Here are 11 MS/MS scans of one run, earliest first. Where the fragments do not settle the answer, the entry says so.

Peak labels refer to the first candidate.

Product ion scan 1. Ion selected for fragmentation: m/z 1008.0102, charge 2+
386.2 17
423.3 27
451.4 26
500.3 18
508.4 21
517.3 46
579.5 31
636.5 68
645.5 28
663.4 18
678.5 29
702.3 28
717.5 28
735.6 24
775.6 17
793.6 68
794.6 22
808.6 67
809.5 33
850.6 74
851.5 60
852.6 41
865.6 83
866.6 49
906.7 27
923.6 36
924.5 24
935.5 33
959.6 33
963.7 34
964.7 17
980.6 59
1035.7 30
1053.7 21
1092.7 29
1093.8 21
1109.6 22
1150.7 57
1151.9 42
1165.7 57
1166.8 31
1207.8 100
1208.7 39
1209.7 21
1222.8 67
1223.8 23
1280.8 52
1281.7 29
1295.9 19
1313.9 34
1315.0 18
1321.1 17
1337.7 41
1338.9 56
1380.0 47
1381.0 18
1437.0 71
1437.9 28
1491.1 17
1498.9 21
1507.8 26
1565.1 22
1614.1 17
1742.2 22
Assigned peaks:
| m/z | ion |
|---|---|
| 517.3 | y4 |
| 702.3 | y5 +K(cam) |
| 865.6 | y6 +Y |
| 980.6 | y7 +D |
| 1109.6 | y8 +E |
| 1222.8 | y9 +L |
| 1337.7 | y10 +D |
| 1437.0 | y11 +V |
| 1565.1 | y12 +K |
| 451.4 | b4 |
| 579.5 | b5 +K |
| 678.5 | b6 +V |
| 793.6 | b7 +D |
| 906.7 | b8 +L |
| 1035.7 | b9 +E |
| 1150.7 | b10 +D |
| 1313.9 | b11 +Y |
| 1498.9 | b12 +K(cam) |
| 386.2 | y3-NH3 |
| 500.3 | y4-NH3 |
| 775.6 | b7-H2O |
| 1295.9 | b11-H2O |
| 423.3 | a4 |
| 794.6 | b7 isotope |
| 866.6 | y6 isotope |
| 1151.9 | b10 isotope |
| 1223.8 | y9 isotope |
| 1315.0 | b11 isotope |
| 1437.9 | y11 isotope |
Best hit: ALEHKVDLEDYK(cam)NQQK 65%

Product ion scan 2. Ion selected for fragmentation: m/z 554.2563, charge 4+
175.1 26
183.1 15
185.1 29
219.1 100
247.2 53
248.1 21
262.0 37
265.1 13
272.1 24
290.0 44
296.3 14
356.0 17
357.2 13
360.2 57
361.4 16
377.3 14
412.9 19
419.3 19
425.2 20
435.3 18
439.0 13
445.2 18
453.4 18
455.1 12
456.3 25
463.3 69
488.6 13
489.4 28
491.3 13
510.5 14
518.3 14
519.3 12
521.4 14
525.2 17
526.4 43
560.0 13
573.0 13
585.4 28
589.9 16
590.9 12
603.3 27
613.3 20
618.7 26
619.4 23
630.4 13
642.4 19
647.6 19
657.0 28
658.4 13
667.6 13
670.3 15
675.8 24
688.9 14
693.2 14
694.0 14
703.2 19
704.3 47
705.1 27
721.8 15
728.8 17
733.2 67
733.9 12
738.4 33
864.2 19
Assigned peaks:
| m/z | ion |
|---|---|
| 175.1 | y1 +R |
| 456.3 | y3 +SH(cam) |
| 642.4 | y5 +SV |
| 589.9 | y10 2+ |
| 675.8 | y12 2+ +DG |
| 704.3 | y13 2+ +G |
| 733.2 | y14 2+ +G |
| 247.2 | b2 +M(ox)V |
| 360.2 | b3 +L |
| 489.4 | b4 +E |
| 603.3 | b5 +N |
| 219.1 | a2 |
Best hit: M(ox)VLENFGGDGHARGDSVSH(cam)R 85%
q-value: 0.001

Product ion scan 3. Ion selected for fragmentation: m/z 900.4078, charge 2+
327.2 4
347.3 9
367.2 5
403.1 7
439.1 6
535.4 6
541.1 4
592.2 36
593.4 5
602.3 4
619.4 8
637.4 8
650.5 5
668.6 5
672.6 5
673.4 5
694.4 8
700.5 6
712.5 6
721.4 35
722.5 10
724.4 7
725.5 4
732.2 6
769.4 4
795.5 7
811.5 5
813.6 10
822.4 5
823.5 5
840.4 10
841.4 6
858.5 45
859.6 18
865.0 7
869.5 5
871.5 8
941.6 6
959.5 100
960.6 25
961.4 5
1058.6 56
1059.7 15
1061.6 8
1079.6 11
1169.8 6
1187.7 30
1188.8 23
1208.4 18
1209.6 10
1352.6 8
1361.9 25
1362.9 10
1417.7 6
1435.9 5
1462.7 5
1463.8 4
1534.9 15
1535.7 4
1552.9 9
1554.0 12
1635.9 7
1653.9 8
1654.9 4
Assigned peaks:
| m/z | ion |
|---|---|
| 347.3 | y3 +VTK |
| 535.4 | y5 +ST |
| 592.2 | y6 +G |
| 721.4 | y7 +E |
| 858.5 | y8 +H |
| 959.5 | y9 +T |
| 1058.6 | y10 +V |
| 1187.7 | y11 +E |
| 1361.9 | y12 +C(pam) |
| 1462.7 | y13 +T |
| 813.6 | y14 2+ +Y |
| 1079.6 | b9 |
| 1352.6 | b12 +EGS |
| 1653.9 | b15 +TVT |
| 840.4 | y8-H2O |
| 941.6 | y9-H2O |
| 1169.8 | y11-H2O |
| 724.4 | b6-H2O |
| 823.5 | b7-H2O |
| 1061.6 | b9-H2O |
| 1635.9 | b15-H2O |
| 593.4 | y6 isotope |
| 722.5 | y7 isotope |
| 725.5 | b6-H2O isotope |
| 859.6 | y8 isotope |
| 960.6 | y9 isotope |
| 1059.7 | y10 isotope |
| 1188.8 | y11 isotope |
| 1362.9 | y12 isotope |
| 1463.8 | y13 isotope |
| 1654.9 | b15 isotope |
Best hit: SSYTC(pam)EVTHEGSTVTK 90%
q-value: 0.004

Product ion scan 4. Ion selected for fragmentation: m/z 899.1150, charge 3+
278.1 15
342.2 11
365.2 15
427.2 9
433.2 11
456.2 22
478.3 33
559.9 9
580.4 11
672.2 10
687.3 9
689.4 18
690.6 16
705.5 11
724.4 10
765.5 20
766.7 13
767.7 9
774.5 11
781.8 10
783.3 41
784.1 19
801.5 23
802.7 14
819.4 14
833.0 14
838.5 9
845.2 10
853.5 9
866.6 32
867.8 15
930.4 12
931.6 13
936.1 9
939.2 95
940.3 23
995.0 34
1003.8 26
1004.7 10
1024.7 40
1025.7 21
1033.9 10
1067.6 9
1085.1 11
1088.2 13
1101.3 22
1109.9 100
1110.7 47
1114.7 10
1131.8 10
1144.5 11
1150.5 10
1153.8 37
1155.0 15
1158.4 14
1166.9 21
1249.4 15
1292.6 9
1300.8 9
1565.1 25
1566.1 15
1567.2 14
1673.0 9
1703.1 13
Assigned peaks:
| m/z | ion |
|---|---|
| 580.4 | y4 |
| 765.5 | y5 +K(cam) |
| 866.6 | y6 +T |
| 1024.7 | y8 +SA |
| 1153.8 | y9 +E |
| 1565.1 | y13 |
| 783.3 | y13 2+ |
| 939.2 | y16 2+ +PSK |
| 1109.9 | y19 2+ +PDE |
| 1166.9 | y20 2+ +N |
| 478.3 | b4 |
| 690.6 | b6 +PD |
| 819.4 | b7 +E |
| 1131.8 | b10 +PSK |
| 801.5 | b7-H2O |
| 1114.7 | b10-NH3 |
| 1003.8 | y17 2+ or b9 |
| 867.8 | y6 isotope |
| 1025.7 | y8 isotope |
| 1566.1 | y13 isotope |
Best hit: ISYNPDEPSKPSNIESATK(cam)NYKR 60%; ISYNPDEPSKPSNIESATKNYK(cam)R 10%

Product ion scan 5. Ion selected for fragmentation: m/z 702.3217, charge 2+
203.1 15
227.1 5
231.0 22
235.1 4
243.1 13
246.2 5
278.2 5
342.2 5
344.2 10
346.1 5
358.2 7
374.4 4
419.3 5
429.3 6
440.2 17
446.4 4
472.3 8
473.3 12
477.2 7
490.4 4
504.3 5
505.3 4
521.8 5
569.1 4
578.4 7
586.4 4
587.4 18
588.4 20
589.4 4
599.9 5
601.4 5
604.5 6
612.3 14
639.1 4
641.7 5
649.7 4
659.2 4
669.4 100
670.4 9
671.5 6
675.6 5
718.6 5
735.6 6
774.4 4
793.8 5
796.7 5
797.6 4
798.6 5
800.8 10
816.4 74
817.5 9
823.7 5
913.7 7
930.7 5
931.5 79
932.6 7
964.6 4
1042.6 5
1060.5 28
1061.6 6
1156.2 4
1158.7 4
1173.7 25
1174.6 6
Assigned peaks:
| m/z | ion |
|---|---|
| 246.2 | y2 +AR |
| 440.2 | y4 +GH |
| 612.3 | y6 +GD |
| 669.4 | y7 +G |
| 816.4 | y8 +F |
| 931.5 | y9 +N(deam) |
| 1060.5 | y10 +E |
| 1173.7 | y11 +L |
| 587.4 | y11 2+ |
| 231.0 | b2 +MV |
| 344.2 | b3 +L |
| 473.3 | b4 +E |
| 588.4 | b5 +N(deam) |
| 1158.7 | b11 |
| 1042.6 | y10-H2O |
| 774.4 | b7-H2O |
| 203.1 | a2 |
| 589.4 | b5 isotope |
| 670.4 | y7 isotope |
| 817.5 | y8 isotope |
| 932.6 | y9 isotope |
| 1061.6 | y10 isotope |
| 1174.6 | y11 isotope |
Best hit: MVLEN(deam)FGGDGHAR 99%
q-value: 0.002

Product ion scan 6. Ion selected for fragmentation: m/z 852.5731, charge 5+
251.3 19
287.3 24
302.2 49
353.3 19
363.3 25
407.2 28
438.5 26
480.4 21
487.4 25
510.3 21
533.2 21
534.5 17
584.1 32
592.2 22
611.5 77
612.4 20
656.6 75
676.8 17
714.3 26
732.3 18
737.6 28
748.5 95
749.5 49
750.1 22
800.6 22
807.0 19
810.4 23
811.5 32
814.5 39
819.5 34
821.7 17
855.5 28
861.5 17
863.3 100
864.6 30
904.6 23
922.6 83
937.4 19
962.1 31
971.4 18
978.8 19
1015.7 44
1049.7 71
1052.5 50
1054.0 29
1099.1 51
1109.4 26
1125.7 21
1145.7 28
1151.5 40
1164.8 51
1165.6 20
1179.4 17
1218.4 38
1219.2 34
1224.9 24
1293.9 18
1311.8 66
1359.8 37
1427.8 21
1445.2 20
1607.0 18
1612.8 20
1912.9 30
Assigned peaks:
| m/z | ion |
|---|---|
| 363.3 | y3 +STR |
| 510.3 | y4 +F |
| 611.5 | y5 +T |
| 748.5 | y6 +H |
| 863.3 | y7 +D |
| 1049.7 | y8 +W |
| 1164.8 | y9 +D |
| 1311.8 | y10 +F |
| 656.6 | y10 2+ |
| 1612.8 | y13 +DAD |
| 807.0 | y13 2+ |
| 922.6 | y15 2+ +C(pam)G |
| 1109.4 | y19 2+ |
| 1445.2 | y25 2+ |
| 302.2 | b3 +TVT |
| 487.4 | b5 +NA |
| 810.4 | b8 +EGH |
| 1912.9 | b18 |
| 1151.5 | b22 2+ |
| 612.4 | y5 isotope |
| 749.5 | y6 isotope |
| 1165.6 | y9 isotope |
Best hit: TVTNAEGHTETTKEVVKSEDGSDC(pam)GDADFDWDHTFSTR 70%

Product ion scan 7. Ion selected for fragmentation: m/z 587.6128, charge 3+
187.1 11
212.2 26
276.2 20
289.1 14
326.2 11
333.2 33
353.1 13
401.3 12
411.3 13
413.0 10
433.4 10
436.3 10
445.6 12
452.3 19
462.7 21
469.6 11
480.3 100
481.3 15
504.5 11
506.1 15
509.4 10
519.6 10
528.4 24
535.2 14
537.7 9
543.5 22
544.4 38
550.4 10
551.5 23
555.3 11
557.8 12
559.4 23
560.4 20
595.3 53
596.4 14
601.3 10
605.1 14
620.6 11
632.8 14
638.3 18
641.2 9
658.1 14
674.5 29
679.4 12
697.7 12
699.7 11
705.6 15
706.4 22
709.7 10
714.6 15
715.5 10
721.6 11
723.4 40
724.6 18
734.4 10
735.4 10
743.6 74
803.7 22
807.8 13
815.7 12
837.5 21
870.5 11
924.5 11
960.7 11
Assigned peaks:
| m/z | ion |
|---|---|
| 480.3 | y4 |
| 595.3 | y5 +D |
| 723.4 | y6 +Q |
| 837.5 | y7 +N |
| 544.4 | y9 2+ +E(na)V |
| 743.6 | y13 2+ |
| 276.2 | b2 +M(ox)K |
| 559.4 | b5 +GLI |
| 924.5 | b8 +DE(na)V |
| 462.7 | b8 2+ |
| 641.2 | b11 2+ +NQD |
| 333.2 | y3 or b3 |
| 481.3 | y4 isotope |
| 596.4 | y5 isotope |
| 724.6 | y6 isotope |
Best hit: M(ox)KGLIDEVNQDFTGR + a sodium ion in place of a proton (+21.982 Da) (site open) 90%

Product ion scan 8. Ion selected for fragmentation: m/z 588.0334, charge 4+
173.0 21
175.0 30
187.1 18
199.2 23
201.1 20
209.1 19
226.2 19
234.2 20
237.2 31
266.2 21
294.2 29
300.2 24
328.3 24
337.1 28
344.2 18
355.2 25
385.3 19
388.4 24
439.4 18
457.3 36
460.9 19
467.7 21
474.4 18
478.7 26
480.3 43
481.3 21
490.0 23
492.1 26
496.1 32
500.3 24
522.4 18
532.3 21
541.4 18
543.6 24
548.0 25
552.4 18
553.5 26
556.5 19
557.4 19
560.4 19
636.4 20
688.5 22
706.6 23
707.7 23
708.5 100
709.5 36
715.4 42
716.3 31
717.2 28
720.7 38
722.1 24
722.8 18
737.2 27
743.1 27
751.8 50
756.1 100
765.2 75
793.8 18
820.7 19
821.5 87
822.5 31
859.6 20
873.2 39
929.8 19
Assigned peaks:
| m/z | ion |
|---|---|
| 720.7 | y6 |
| 765.2 | y14 2+ |
| 708.5 | b7 |
| 715.4 | b14 2+ |
| 873.2 | b17 2+ +LSD |
| 929.8 | b18 2+ +L |
| 474.4 | y4-H2O |
| 706.6 | b14-H2O 2+ |
| 355.2 | y3 or b7 2+ |
| 821.5 | b8 or y15 2+ |
| 709.5 | b7 isotope |
Best hit: AVGHLDDLPGTLSDLSDLHAHK with a calcium ion in place of two protons (+37.947 Da) (unlocalised) 40%

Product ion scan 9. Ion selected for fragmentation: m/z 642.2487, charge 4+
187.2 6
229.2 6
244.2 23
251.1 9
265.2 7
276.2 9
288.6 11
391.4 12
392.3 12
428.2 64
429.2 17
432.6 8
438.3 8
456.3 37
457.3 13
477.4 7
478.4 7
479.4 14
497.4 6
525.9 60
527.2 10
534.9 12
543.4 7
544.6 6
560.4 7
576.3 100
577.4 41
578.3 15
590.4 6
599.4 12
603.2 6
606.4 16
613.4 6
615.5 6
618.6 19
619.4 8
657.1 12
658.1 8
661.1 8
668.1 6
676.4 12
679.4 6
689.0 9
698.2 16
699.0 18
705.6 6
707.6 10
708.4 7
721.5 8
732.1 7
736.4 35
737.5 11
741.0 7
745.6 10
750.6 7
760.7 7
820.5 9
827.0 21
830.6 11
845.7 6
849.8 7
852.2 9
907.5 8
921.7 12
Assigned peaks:
| m/z | ion |
|---|---|
| 392.3 | y3 +GC(cam)R |
| 479.4 | y4 +S |
| 576.3 | y5 +P |
| 736.4 | y6 +C(cam) |
| 497.4 | y8 2+ +EK |
| 525.9 | y9 2+ +G |
| 676.4 | y11 2+ +DW |
| 741.0 | y12 2+ +E |
| 852.2 | b14 2+ |
| 456.3 | b4-H2O |
| 599.4 | b10-H2O 2+ |
| 543.4 | a5 |
| 457.3 | b4-H2O isotope |
| 577.4 | y5 isotope |
| 737.5 | y6 isotope |
Best hit: ETGWPFC(cam)ADEDWGEKC(cam)PSGC(cam)R with a sodium ion in place of a proton (+21.982 Da) (unlocalised) 90%

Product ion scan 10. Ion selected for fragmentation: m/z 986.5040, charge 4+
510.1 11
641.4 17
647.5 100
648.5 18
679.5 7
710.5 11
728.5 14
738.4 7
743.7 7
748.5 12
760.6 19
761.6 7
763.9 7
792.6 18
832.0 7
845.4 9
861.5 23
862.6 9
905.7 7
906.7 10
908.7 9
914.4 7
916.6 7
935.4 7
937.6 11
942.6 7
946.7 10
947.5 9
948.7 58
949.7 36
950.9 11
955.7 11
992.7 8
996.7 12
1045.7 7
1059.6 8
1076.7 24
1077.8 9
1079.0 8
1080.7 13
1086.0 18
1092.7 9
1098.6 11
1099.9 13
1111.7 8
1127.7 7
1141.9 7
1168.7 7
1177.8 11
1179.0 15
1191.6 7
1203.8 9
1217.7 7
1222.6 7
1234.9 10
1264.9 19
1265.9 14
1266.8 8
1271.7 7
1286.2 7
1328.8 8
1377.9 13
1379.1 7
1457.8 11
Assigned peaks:
| m/z | ion |
|---|---|
| 647.5 | y5 |
| 760.6 | y6 +I |
| 861.5 | y7 +T |
| 948.7 | y8 +S |
| 1076.7 | y9 +Q |
| 1177.8 | y10 +T |
| 1264.9 | y11 +S |
| 1377.9 | y12 +I |
| 935.4 | y16 2+ |
| 1141.9 | y20 2+ |
| 1234.9 | y21 2+ +W |
| 641.4 | b6 |
| 728.5 | b7 +S |
| 1098.6 | b11 |
| 1328.8 | b13 +TE |
| 738.4 | b14 2+ +F |
| 916.6 | b17 2+ +WLG |
| 1099.9 | b30 3+ |
| 710.5 | b7-H2O |
| 1080.7 | b11-H2O |
| 1457.8 | b14-H2O |
| 648.5 | y5 isotope |
| 761.6 | y6 isotope |
| 862.6 | y7 isotope |
| 949.7 | y8 isotope |
| 1077.8 | y9 isotope |
| 1265.9 | y11 isotope |
| 1379.1 | y12 isotope |
Best hit: EGFGHLSPTGN(deam)TEFWLGNEKIHLISTQSTIPYVLR 65%; EGFGHLSPTGNTEFWLGN(deam)EKIHLISTQSTIPYVLR 20%

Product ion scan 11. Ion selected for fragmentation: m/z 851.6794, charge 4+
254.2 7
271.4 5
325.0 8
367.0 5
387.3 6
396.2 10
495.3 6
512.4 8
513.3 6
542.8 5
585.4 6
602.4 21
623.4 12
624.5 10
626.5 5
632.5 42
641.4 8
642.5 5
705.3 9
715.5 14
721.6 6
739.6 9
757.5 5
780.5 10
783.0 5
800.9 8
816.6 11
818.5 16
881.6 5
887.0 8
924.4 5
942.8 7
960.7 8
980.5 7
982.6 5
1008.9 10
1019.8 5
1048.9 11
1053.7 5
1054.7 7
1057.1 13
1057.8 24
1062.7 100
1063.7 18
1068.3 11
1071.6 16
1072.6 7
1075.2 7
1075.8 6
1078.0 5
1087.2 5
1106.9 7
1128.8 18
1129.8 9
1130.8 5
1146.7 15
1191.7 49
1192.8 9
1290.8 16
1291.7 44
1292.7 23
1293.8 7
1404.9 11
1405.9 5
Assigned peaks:
| m/z | ion |
|---|---|
| 602.4 | y5 |
| 715.5 | y6 +I |
| 816.6 | y7 +T |
| 960.7 | y9 +GS |
| 1075.8 | y10 +D |
| 1146.7 | y11 +A |
| 780.5 | y14 2+ +VWK |
| 887.0 | y16 2+ +NV |
| 1008.9 | y19 2+ +GSV |
| 705.3 | y20 3+ +P |
| 757.5 | b7 |
| 1291.7 | b11 |
| 585.4 | y5-NH3 |
| 254.2 | b3-H2O |
| 626.5 | b6-H2O |
| 739.6 | b7-H2O |
| 1128.8 | b10 or y11-H2O |
| 1292.7 | b11 isotope |
Best hit: ATVVC(cam)LISDFYPGSVNVVWKADGSTINQNVK plus a sodium ion in place of a proton (+21.982 Da), site not determined 90%
Species: Ovis aries

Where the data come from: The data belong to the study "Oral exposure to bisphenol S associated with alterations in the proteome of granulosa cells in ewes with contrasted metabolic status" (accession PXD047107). The biological source of the sample is Ovis aries. Sample conditions: strain: Ile-de-France; material: granulosa cells from preovulatory follicles; fraction: gel band 3. The peptides result from digestion with trypsin. Source instrument: LTQ Orbitrap Velos. Fragment tolerance: 0.5 m/z.